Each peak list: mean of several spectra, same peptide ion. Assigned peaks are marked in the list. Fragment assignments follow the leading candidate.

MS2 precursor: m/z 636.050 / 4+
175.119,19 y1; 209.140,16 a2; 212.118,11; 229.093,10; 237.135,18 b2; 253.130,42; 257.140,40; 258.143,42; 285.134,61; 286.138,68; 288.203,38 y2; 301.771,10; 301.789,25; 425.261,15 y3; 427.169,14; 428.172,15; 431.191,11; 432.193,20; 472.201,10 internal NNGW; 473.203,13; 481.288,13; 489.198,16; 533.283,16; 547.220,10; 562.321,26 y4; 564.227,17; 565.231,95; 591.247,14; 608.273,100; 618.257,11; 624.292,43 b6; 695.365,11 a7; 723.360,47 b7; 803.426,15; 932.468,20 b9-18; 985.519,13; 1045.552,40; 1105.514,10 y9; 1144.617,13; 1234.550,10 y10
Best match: HVLGGC(cam)VINNGWEENNADHHIR
Estimated probability: 90%
Mods: carbamidomethylation on C6; Theoretical neutral mass: 2540.1727 Da; Source protein: Arabinose import ATP-binding protein AraG (araG, P0AAF3); Position in protein: 363-384; Taxon: Escherichia coli; Order not fixed by the main ion series: H1-V2, L3-C6, I8-W12, E14-D18

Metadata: The sample was sourced from Escherichia coli. The experiment used HCD for fragmentation.